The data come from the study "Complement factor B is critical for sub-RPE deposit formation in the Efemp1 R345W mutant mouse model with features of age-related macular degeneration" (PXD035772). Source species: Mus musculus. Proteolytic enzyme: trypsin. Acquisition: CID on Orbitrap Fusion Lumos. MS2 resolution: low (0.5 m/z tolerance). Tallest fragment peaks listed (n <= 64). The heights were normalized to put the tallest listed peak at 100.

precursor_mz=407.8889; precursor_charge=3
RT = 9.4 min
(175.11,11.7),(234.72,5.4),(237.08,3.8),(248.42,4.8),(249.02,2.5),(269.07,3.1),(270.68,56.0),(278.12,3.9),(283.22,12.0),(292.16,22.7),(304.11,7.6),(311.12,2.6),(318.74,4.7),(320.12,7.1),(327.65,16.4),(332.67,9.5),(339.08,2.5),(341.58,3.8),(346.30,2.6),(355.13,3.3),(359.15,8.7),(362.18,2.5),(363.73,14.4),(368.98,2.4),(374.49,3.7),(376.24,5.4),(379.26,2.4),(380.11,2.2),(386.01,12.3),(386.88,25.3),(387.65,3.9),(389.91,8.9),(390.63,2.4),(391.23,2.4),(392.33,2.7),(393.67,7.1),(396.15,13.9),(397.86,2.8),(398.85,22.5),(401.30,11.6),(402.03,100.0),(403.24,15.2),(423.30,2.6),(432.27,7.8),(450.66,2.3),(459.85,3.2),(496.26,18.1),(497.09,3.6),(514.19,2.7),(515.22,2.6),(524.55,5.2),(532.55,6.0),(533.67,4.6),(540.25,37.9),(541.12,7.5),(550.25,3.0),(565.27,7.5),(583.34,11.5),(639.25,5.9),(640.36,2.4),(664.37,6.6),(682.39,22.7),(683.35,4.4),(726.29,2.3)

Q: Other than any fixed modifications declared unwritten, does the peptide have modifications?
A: Yes. Modification entry: a TMT 6/10/11-plex tag on the N-terminus.

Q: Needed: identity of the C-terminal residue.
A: Arginine (R).

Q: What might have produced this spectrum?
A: [+229.1629]-EHSVHVER
Conf.: 99%

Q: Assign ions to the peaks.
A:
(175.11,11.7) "y1",(234.72,5.4) "?",(237.08,3.8) "?",(248.42,4.8) "?",(249.02,2.5) "?",(269.07,3.1) "?",(270.68,56.0) "y4(2+)",(278.12,3.9) "?",(283.22,12.0) "?",(292.16,22.7) "b3(2+)",(304.11,7.6) "y2",(311.12,2.6) "?",(318.74,4.7) "?",(320.12,7.1) "?",(327.65,16.4) "?",(332.67,9.5) "b4-H2O(2+)",(339.08,2.5) "?",(341.58,3.8) "?",(346.30,2.6) "?",(355.13,3.3) "?",(359.15,8.7) "b1",(362.18,2.5) "?",(363.73,14.4) "y6(2+)",(368.98,2.4) "?",(374.49,3.7) "?",(376.24,5.4) "?",(379.26,2.4) "?",(380.11,2.2) "?",(386.01,12.3) "?",(386.88,25.3) "?",(387.65,3.9) "?",(389.91,8.9) "?",(390.63,2.4) "?",(391.23,2.4) "?",(392.33,2.7) "?",(393.67,7.1) "?",(396.15,13.9) "?",(397.86,2.8) "?",(398.85,22.5) "?",(401.30,11.6) "b5-H2O(2+)",(402.03,100.0) "prec-H2O(3+)",(403.24,15.2) "y3",(423.30,2.6) "?",(432.27,7.8) "y7(2+)",(450.66,2.3) "?",(459.85,3.2) "?",(496.26,18.1) "b2",(497.09,3.6) "b2 13C",(514.19,2.7) "?",(515.22,2.6) "?",(524.55,5.2) "?",(532.55,6.0) "?",(533.67,4.6) "?",(540.25,37.9) "y4",(541.12,7.5) "y4 13C",(550.25,3.0) "?",(565.27,7.5) "b3-H2O",(583.34,11.5) "b3",(639.25,5.9) "?",(640.36,2.4) "?",(664.37,6.6) "?",(682.39,22.7) "b4",(683.35,4.4) "b4 13C",(726.29,2.3) "y6"

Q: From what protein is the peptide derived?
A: Laminin subunit alpha-2 (Lama2, Q60675), residues 2619 to 2626.